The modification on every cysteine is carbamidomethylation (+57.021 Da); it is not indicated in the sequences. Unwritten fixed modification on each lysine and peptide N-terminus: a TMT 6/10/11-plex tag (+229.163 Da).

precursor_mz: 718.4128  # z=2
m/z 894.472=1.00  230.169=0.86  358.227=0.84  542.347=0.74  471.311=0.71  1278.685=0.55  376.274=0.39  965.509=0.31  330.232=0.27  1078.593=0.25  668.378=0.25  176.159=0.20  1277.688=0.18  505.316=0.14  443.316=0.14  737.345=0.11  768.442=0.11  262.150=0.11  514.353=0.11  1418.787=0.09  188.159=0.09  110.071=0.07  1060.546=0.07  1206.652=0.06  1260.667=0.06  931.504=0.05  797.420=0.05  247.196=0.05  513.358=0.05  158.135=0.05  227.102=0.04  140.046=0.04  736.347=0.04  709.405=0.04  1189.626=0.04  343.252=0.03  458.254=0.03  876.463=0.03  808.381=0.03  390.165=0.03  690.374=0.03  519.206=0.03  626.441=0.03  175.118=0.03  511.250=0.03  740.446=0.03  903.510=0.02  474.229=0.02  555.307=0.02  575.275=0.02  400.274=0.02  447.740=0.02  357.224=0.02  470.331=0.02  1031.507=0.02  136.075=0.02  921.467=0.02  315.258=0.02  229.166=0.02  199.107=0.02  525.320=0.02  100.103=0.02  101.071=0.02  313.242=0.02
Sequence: QLAPEYEK
ID confidence: firm
Also possible: nothing close
Modified residues: only the fixed ones
Molecular formula: C60[13C]8H108N12[15N]2O19
Mass error: -1.0 ppm
Cleavages seen: 7 of 7
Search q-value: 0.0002
From protein: Protein disulfide-isomerase (NEMVEDRAFT_v1g193399, A7STM8)
Precursor neutral mass: 1434.811 Da
Annotation: imm Q at 101.071, imm Y at 136.075, internal-PE-CO at 199.107, internal-PE at 227.102, whole tag at 230.169, a1 at 330.232, b1 at 358.227, y1 at 376.274, internal-PEY at 390.165, a2 at 443.316, y5^2 at 447.740, b2 at 471.311, y2 at 505.316, a3 at 514.353, internal-PEYE at 519.206, b3-NH3 at 525.320, b3 at 542.347, y3 at 668.378, prec-H2O^2 at 709.405, a5 at 740.446, b5 at 768.442, y4 at 797.420, y5-H2O at 876.463, y5 at 894.472, a6 at 903.510, b6 at 931.504, y6 at 965.509, b7 at 1060.546, y7 at 1078.593

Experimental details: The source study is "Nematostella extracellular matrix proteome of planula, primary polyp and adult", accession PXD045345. organism=Nematostella vectensis. The sample was digested using trypsin. Instrument | Q Exactive.